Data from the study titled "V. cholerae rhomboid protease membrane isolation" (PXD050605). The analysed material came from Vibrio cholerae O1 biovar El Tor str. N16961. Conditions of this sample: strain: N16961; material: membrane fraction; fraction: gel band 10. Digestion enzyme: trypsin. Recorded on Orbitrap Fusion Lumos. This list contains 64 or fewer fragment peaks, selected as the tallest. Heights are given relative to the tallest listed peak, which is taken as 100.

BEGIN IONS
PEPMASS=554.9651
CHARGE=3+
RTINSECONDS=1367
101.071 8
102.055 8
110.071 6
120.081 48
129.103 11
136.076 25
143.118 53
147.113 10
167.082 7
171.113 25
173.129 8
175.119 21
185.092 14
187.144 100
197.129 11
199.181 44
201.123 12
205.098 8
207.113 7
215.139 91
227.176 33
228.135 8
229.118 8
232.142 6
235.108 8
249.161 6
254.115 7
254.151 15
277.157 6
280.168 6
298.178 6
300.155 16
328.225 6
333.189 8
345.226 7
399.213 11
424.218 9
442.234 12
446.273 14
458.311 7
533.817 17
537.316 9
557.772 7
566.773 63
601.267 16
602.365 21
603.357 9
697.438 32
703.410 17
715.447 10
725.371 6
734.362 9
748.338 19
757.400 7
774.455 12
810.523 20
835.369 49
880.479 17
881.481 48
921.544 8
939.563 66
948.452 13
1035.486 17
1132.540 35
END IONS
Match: ASIEGVAGGFATGVLSAR
Conf.: 0.90
Modified residues: none
Formula: C72H119N21O24
Monoisotopic mass: 1661.8737 Da
Precursor mass error: -0.1 ppm
Share of listed intensity explained: 13%
Cleavages seen: 6 of 17
Fragment annotation:
* 102.055 = immonium E
* 120.081 = immonium F
* 175.119 = y1+
* 254.151 = b3-H2O+
* 333.189 = y3+
* 446.273 = y4+
* 602.365 = y6+
* 703.410 = y7+
* 774.455 = y8+